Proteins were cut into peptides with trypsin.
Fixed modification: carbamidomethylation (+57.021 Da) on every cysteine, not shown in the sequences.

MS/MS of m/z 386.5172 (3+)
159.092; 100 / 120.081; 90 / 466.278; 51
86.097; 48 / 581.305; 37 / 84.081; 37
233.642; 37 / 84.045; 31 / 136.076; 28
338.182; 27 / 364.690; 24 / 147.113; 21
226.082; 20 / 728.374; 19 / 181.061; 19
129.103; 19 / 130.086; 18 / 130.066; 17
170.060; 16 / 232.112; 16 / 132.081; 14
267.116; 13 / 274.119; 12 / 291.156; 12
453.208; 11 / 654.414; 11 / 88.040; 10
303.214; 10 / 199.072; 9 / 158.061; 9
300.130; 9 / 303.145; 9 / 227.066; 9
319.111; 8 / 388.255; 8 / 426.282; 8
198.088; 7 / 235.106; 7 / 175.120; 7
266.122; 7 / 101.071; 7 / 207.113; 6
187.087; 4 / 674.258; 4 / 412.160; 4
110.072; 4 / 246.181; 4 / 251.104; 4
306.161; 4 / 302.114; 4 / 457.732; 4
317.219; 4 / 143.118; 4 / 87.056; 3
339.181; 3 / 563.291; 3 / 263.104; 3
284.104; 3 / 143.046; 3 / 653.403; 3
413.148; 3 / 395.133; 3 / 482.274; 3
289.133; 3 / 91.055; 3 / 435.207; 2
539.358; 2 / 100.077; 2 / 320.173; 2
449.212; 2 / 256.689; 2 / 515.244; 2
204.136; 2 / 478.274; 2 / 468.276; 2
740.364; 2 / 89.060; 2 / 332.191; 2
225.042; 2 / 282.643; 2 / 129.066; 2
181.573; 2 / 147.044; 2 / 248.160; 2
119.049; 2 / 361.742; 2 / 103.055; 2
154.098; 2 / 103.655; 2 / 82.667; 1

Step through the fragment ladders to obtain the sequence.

The precursor, m/z 386.5172 with charge state 3+, has neutral mass 1156.530 Da.

y ions: C-terminus first, starting mass water plus a proton (19.018):
y1 147.113: +128.095 = K
y2 303.214: +156.101 = R
y3 466.278: +163.064 = Y
y4 581.305: +115.027 = D
y5 728.374: +147.069 = F
What remains between the final y ion and the whole peptide (MH+)? 429.16 = a gap, left open

Partial sequence: [429.16]FDYRK.

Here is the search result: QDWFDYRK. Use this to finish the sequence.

QDW accounts for the 429.16 gap (calc. 429.165).
Its calculated mass is 1156.530 Da, and the precursor gives 1156.530.

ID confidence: very high
Annotated peaks: 84.05 = imm. Q-NH3, 84.08 = imm. K-NH3, 88.04 = imm. D, 101.07 = a(1)+, 120.08 = imm. F, 129.10 = y(1)-H2O+, 130.09 = y(1)-NH3+, 136.08 = imm. Y, 147.11 = y(1)+, 159.09 = imm. W, 226.08 = b(2)-H2O+, 227.07 = b(2)-NH3+, 233.64 = y(3)++, 235.11 = int. FD-CO, 263.10 = int. FD, 274.12 = int. DW-CO, 282.64 = y(4)-NH3++, 291.16 = y(4)++, 302.11 = int. DW, 303.21 = y(2)+, 320.17 = int. YR, 364.69 = y(5)++, 412.16 = b(3)-H2O+, 413.15 = b(3)-NH3+, 449.21 = y(6)-NH3++, 457.73 = y(6)++, 466.28 = y(3)+, 515.24 = y(7)++, 563.29 = y(4)-H2O+, 581.31 = y(4)+, 674.26 = b(5)-H2O+, 728.37 = y(5)+